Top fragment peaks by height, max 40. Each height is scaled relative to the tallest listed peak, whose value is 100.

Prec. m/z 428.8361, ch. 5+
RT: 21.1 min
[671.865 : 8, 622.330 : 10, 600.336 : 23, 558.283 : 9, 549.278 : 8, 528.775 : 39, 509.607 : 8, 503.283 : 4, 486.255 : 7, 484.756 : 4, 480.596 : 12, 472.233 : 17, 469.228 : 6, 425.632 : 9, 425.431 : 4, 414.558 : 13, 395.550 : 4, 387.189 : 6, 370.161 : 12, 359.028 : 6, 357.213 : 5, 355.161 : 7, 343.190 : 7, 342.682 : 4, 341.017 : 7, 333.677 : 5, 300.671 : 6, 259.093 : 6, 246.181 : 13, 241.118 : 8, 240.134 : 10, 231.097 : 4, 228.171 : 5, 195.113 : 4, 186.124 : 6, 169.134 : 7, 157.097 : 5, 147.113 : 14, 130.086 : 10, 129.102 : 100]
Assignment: KEEVKSPVKEEEKPQEVK (confidence 99%)
Formula: C93H158N24O33; Intensity explained: 73%; Protein: Neurofilament heavy polypeptide (NEFH, P12036); Measured neutral mass: 2139.144 Da; Residues whose order the peaks leave open: K1-E3, E10-K13, Q15-E16
Annotated peaks:
| m/z | ion |
|---|---|
| 129.102 | y1-H2O |
| 130.086 | y1-NH3 |
| 147.113 | y1 |
| 228.171 | y2-H2O |
| 231.097 | internal-EE-CO |
| 240.134 | b2-H2O |
| 241.118 | b2-NH3 |
| 246.181 | y2 |
| 259.093 | internal-EE |
| 300.671 | y5²⁺ |
| 342.682 | b6-NH3²⁺ |
| 355.161 | internal-PQE |
| 357.213 | y3-H2O |
| 370.161 | b3-NH3 |
| 387.189 | b3 |
| 425.431 | prec-NH3⁵⁺ |
| 425.632 | prec-NH3⁵⁺ 13C |
| 469.228 | b4-NH3 |
| 480.596 | y12³⁺ |
| 484.756 | y8-H2O²⁺ |
| 486.255 | b4 |
| 503.283 | y4 |
| 509.607 | y13³⁺ |
| 549.278 | y9-H2O²⁺ |
| 558.283 | y9²⁺ |
| 600.336 | y5 |
| 622.330 | y10²⁺ |
| 671.865 | y11²⁺ |

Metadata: Taxon: Homo sapiens. Recorded for this sample: clinical group: histologically normal; time: adult; material: spinal cord; extract: basic reversed-phase peptide fractionation; method: basic reversed-phase fractionation, LTQ Orbitrap Elite; fraction: 10. Proteins were subjected to digestion with trypsin. Fragmentation was carried out by HCD.